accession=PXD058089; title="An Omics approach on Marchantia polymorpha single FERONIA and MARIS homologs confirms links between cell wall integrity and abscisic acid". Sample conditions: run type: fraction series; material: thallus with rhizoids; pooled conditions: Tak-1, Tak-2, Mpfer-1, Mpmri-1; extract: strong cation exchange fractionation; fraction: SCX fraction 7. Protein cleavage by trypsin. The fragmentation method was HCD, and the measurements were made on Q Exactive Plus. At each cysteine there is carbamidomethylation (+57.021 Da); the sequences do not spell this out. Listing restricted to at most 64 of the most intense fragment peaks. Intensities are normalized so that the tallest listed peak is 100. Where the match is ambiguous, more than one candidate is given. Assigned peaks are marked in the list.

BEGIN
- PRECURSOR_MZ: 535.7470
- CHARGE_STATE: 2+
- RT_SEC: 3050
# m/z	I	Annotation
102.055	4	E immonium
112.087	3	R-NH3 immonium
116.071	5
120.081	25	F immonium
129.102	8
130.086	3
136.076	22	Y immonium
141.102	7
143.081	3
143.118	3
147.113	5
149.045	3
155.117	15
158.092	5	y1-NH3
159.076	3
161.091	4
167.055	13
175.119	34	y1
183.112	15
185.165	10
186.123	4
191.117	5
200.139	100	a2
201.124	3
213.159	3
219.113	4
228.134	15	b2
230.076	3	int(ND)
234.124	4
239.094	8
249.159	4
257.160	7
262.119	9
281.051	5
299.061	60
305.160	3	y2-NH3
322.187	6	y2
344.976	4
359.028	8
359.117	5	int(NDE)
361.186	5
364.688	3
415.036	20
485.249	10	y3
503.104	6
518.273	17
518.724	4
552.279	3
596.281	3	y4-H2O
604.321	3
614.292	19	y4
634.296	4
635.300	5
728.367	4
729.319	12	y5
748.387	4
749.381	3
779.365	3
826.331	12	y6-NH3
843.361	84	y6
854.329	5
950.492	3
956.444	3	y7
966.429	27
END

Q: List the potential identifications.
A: NINDEYFR
Assignment confidence: high, 99%

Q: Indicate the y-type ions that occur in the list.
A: y1, y2, y3, y4, y5, y6 and y7.

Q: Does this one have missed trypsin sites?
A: It has none.